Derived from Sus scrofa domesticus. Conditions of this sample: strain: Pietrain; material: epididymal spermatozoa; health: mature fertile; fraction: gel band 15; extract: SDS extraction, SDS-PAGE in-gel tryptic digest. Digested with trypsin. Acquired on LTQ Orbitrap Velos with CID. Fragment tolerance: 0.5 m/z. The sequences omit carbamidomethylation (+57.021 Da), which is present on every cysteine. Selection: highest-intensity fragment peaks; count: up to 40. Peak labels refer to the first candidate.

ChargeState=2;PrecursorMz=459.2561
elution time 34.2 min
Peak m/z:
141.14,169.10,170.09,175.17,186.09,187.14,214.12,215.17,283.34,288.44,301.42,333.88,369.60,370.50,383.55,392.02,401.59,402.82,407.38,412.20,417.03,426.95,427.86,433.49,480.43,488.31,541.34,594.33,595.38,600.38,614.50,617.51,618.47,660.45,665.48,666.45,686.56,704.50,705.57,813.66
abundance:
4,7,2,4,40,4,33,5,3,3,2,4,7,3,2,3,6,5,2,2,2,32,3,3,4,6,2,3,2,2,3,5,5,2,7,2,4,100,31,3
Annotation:
175.17: y1
288.44: y2
488.31: y4
617.51: y5
704.50: y6
214.12: b2
686.56: y6-18
283.34: b3-18
186.09: a2
705.57: y6 13C
Peptide call: NVSESLLR
Assignment confidence: very high, 99%
Elemental formula: C38H68N12O14; Monoisotopic mass: 916.4978 Da; Precursor mass error: -0.2 ppm; Share of listed intensity explained: 63%; Cleavages seen: 5 of 7; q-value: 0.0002; Measured neutral mass: 916.498 Da; Order not shown by the fragments: N1-V2, S5-L6